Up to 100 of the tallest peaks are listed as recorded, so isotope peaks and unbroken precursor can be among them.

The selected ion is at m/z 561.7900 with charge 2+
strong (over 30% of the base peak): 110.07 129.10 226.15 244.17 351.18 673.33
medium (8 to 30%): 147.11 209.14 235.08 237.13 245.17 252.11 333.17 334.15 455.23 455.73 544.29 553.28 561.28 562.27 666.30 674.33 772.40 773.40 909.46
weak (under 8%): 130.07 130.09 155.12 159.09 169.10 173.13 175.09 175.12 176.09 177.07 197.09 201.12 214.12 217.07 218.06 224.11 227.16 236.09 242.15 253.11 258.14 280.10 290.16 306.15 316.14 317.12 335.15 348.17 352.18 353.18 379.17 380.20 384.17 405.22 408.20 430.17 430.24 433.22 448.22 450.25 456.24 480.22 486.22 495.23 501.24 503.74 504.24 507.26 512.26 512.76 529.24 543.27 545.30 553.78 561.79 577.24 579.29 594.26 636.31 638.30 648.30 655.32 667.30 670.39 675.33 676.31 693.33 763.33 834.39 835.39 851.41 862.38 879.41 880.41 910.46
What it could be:
* VNHVEGGWPK | 99%
Error: +3.3 ppm
Explained intensity: 71%
From protein: Dynein axonemal intermediate chain 2 (DNAI2, Q9GZS0)
Protein positions: 74-83
Species: Homo sapiens
Neutral mass: 1121.565 Da
Stretches of unproven order: none
Identified fragments: immonium H at 110.07; y(1)-H2O at 129.10; y(1)-NH3 at 130.09; y(1) at 147.11; immonium W at 159.09; b(2)-NH3 at 197.09; b(2) at 214.12; internal NH-CO at 224.11; y(2)-H2O at 226.15; y(2)-H2O isotope at 227.16; internal HV at 237.13; y(2) at 244.17; y(2) isotope at 245.17; internal NH at 252.11; internal NH isotope at 253.11; b(3)-H2O at 333.17; b(3)-NH3 at 334.15; b(3)-NH3 isotope at 335.15; b(3) at 351.18; b(3) isotope at 352.18; internal EGGW at 430.17; y(3) at 430.24; b(4)-NH3 at 433.22; b(4) at 450.25; y(8)(2+) at 455.23; y(8)(2+) isotope at 455.73; y(8)(2+) 2nd isotope at 456.24; b(9)-NH3(2+) at 480.22; y(9)-NH3(2+) at 503.74; y(9)(2+) at 512.26; y(9)(2+) isotope at 512.76; y(5) at 544.29; parent-NH3(2+) at 553.28; parent-NH3(2+) isotope at 553.78; parent(2+) at 561.79; b(5) at 579.29; b(6) at 636.31; y(6)-H2O at 655.32; y(6) at 673.33; y(6) isotope at 674.33; y(6) 2nd isotope at 675.33; b(7)-NH3 at 676.31; b(7) at 693.33; y(7) at 772.40; y(7) isotope at 773.40; a(8) at 851.41; b(8)-NH3 at 862.38; b(8) at 879.41; b(8) isotope at 880.41; y(8) at 909.46; y(8) isotope at 910.46

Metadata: The sample material stems from Homo sapiens. Fragmentation technique: HCD.